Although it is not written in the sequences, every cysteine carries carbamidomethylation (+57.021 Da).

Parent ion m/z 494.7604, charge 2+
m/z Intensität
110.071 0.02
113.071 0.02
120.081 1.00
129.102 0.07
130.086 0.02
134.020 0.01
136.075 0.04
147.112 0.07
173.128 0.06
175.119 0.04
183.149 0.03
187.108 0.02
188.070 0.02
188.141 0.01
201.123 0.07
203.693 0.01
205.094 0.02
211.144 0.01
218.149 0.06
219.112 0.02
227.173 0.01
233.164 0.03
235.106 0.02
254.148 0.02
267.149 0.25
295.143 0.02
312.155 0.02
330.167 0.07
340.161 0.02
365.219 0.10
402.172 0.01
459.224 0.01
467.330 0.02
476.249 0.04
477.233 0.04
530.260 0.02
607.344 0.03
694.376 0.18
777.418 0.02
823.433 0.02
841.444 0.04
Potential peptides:
#1 FFSIEFAK (0.99)
Formula: C50H69N9O12; Mass error: -0.3 ppm; Matched intensity: 82%; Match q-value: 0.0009; Observed mass: 987.506 Da; Stretches of unproven order: I4-E5
Matched peaks:
  120.081 immonium F
  129.102 y(1)-H2O
  130.086 y(1)-NH3
  147.112 y(1)
  201.123 y(2)-NH3
  218.149 y(2)
  219.112 internal-FA
  235.106 internal-FS
  267.149 a(2)
  295.143 b(2)
  312.155 internal-SIE-H2O
  330.167 internal-SIE
  365.219 y(3)
  476.249 y(4)-H2O
  477.233 y(4)-NH3
  607.344 y(5)
  694.376 y(6)
  823.433 y(7)-H2O
  841.444 y(7)

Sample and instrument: Protein cleavage by trypsin. Tandem mass spectra were obtained on Q Exactive by means of HCD fragmentation.